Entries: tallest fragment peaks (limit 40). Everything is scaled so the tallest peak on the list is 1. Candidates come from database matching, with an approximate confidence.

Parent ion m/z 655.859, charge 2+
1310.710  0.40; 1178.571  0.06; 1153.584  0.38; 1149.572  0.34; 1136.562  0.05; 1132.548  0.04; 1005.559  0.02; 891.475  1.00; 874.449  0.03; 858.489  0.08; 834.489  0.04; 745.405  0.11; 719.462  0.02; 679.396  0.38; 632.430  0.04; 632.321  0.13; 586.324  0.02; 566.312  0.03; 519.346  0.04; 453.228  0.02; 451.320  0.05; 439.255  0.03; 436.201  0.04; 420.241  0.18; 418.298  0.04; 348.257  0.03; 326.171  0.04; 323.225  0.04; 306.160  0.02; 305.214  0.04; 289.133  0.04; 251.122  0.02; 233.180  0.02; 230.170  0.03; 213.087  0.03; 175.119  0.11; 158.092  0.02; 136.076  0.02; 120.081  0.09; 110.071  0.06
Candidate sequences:
#1 (tmtpro)-DPDILFMR | firm
Modifications: a TMTpro tag on the N-terminus
Calculated mass: 1309.7025 Da
Intensity explained: 69%
Taxon: Rattus norvegicus
Peak assignments: imm(F) (120.081) | y1-17 (158.092) | y1 (175.119) | int PD (213.087) | y2-17 (289.133) | tag ion (305.214) | y2 (306.160) | int PDI (326.171) | b1 (420.241) | y3-17 (436.201) | int PDIL (439.255) | y3 (453.228) | y4 (566.312) | int PDILF (586.324) | b3 (632.321) | y5 (679.396) | b4 (745.405) | b5 (858.489) | y7-17 (874.449) | y7 (891.475) | b6 (1005.559) | prec (1310.710)

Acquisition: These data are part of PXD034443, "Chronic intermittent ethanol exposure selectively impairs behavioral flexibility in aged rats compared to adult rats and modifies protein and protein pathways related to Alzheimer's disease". Material from Rattus norvegicus was analysed. Sample conditions: material: hippocampus; time: aged (70 weeks old at start); tmt mix: ethanol gavage and water gavage rats; fraction: 1. Proteolytic enzyme: trypsin. Data acquired on Q Exactive HF.